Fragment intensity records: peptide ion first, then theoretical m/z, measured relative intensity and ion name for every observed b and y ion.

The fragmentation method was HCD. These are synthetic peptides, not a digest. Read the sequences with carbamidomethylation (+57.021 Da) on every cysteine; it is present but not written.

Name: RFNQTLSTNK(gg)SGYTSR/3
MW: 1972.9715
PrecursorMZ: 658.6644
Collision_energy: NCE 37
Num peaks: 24
175.119 11 y1
262.151 5 y2
273.643 4 b4²⁺
304.177 4 b2
324.167 5 b5²⁺
363.199 9 y3
418.220 10 b3
424.225 1 b7²⁺
456.730 4 y7²⁺
526.262 8 y4
546.278 20 b4
583.283 51 y5
647.326 32 b5
652.839 1 b10²⁺
670.315 100 y6
760.410 19 b6
847.442 12 b7
912.453 19 y7
948.490 10 b8
1026.496 14 y8
1062.533 16 b9
1127.544 7 y9
1214.576 11 y10
1327.660 1 y11

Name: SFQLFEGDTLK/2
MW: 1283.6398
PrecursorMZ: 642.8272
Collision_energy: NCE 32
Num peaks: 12
147.113 16 y1
235.108 51 b2
260.197 11 y2
361.245 24 y3
363.166 56 b3
405.206 7 y7²⁺
476.250 15 b4
533.293 55 y5
662.336 47 y6
809.404 100 y7
922.488 71 y8
1050.547 22 y9

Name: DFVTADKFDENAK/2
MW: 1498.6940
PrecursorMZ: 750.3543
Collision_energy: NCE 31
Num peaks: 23
147.113 24 y1
218.150 11 y2
263.103 100 b2
332.193 15 y3
362.171 27 b3
389.193 3 b7²⁺
461.235 17 y4
463.219 13 b4
483.730 4 y8²⁺
519.249 8 y9²⁺
534.256 3 b5
569.772 44 y10²⁺
619.307 37 y11²⁺
692.841 13 y12²⁺
723.331 20 y6
851.426 24 y7
924.446 3 b8
966.453 25 y8
1037.490 28 y9
1039.473 6 b9
1138.537 52 y10
1168.516 4 b10
1237.606 8 y11

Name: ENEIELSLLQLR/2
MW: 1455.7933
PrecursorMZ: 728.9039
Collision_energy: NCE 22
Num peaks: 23
175.119 13 y1
244.093 13 b2
288.203 23 y2
373.135 45 b3
416.262 43 y3
486.219 26 b4
529.346 46 y4
542.840 3 y9²⁺
607.361 2 y10²⁺
615.262 23 b5
642.430 32 y5
664.383 1 y11²⁺
728.346 20 b6
729.462 100 y6
815.378 8 b7
842.546 62 y7
928.462 7 b8
971.588 94 y8
1041.546 9 b9
1084.672 28 y9
1169.605 4 b10
1213.715 11 y10
1282.689 3 b11

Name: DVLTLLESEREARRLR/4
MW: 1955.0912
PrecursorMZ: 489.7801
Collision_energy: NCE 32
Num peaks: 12
175.119 1 y1
215.103 12 b2
328.187 1 b3
336.225 8 y5²⁺
391.558 1 y9³⁺
472.267 6 y11³⁺
478.797 3 y7²⁺
509.962 15 y12³⁺
543.645 52 y13³⁺
581.339 100 y14³⁺
707.897 2 y11²⁺
764.439 1 y12²⁺

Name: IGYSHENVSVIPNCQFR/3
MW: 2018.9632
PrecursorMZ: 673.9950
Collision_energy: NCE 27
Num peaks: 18
175.119 2 y1
411.190 52 y6²⁺
450.714 2 b8²⁺
467.732 8 y7²⁺
494.230 7 b9²⁺
543.764 3 b10²⁺
610.277 4 y4
687.310 2 b6
724.320 7 y5
801.353 3 b7
821.372 100 y6
900.421 7 b8
934.456 7 y7
987.453 8 b9
1033.525 2 y8
1086.521 18 b10
1120.557 1 y9
1199.605 7 b11

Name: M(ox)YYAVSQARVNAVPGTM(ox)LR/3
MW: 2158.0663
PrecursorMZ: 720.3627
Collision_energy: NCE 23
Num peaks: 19
311.106 31 b2
345.684 19 y6²⁺
474.169 31 b3
545.206 15 b4
593.308 8 y5
615.343 4 y11²⁺
644.275 15 b5
650.311 8 b11²⁺
650.861 12 y12²⁺
685.830 38 b12²⁺
690.360 77 y6
714.891 12 y13²⁺
735.364 31 b13²⁺
758.407 73 y14²⁺
807.941 50 y15²⁺
843.459 85 y16²⁺
924.991 100 y17²⁺
1006.523 8 y18²⁺
1469.721 8 b13

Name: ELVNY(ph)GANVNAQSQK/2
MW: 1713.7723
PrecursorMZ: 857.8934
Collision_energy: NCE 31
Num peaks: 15
147.113 12 y1
243.134 45 b2
342.202 8 b3
362.203 17 y3
490.262 11 y4
561.299 27 y5
675.342 52 y6
687.296 11 y12²⁺
699.275 12 b5
736.830 12 y13²⁺
774.410 35 y7
888.453 15 y8
1016.512 100 y10
1259.542 34 y11
1373.585 29 y12

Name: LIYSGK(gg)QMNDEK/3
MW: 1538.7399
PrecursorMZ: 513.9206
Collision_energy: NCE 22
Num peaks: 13
147.113 1 y1
227.175 14 b2
276.155 3 y2
391.182 1 y3
503.735 1 y7²⁺
505.225 3 y4
532.245 6 y8²⁺
575.761 10 y9²⁺
636.266 4 y5
657.293 100 y10²⁺
713.835 11 y11²⁺
764.324 4 y6
1063.484 1 y8